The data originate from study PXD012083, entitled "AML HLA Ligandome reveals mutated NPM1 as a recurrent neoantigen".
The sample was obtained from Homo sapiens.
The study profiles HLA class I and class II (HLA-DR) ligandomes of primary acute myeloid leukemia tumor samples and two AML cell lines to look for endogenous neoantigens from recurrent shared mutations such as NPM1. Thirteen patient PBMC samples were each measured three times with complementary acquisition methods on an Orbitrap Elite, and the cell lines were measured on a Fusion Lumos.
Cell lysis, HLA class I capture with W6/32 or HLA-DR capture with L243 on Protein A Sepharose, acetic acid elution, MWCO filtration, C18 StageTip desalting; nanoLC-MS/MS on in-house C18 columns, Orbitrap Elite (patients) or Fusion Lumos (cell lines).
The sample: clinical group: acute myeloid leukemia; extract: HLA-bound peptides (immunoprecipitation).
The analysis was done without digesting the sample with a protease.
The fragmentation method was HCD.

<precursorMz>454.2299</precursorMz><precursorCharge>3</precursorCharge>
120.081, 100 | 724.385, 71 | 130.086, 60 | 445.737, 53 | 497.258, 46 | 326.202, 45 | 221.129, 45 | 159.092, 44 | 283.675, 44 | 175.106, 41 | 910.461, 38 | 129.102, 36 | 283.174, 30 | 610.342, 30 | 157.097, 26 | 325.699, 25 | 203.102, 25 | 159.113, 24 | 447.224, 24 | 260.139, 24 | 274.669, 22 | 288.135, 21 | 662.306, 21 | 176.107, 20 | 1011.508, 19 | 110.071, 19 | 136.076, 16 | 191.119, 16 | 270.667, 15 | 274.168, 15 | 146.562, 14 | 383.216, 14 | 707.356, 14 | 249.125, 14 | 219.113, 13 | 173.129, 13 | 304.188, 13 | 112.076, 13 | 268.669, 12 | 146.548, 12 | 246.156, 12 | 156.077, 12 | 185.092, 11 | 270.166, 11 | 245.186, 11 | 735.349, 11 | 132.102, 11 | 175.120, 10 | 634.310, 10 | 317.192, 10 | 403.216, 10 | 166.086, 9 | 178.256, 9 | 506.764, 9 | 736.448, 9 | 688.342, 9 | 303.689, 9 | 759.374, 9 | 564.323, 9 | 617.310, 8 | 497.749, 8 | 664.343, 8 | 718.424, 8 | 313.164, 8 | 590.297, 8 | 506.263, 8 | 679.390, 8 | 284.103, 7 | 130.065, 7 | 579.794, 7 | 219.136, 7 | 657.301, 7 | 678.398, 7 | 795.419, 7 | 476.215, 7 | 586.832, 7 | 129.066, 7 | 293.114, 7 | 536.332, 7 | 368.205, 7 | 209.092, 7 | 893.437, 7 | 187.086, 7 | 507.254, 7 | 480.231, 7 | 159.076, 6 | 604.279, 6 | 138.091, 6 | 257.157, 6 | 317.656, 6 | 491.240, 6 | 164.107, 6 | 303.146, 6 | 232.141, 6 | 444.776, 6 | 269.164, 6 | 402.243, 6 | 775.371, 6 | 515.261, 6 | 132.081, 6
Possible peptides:
1. TTFTWNINHAR (confident, 99%)
Mods: none
Precursor mass error: -0.4 ppm
Backbone bonds with an ion: 9 of 10
Species: Homo sapiens
Assignments: F immonium = 120.081; y6+ = 724.385; y4+ = 497.258; W immonium = 159.092; a2+ = 175.106; y7+ = 910.461; y5+ = 610.342; b2+ = 203.102; y7-NH3++ = 447.224; y8+ = 1011.508; H immonium = 110.071; y3+ = 383.216; y6-NH3+ = 707.356; y2+ = 246.156; b2-H2O+ = 185.092; y1+ = 175.120; y8++ isotope = 506.764; y8-NH3++ = 497.749; y8++ = 506.263; y9++ = 579.794; y7-NH3+ = 893.437; y4-NH3+ = 480.231; internal TWNI = 515.261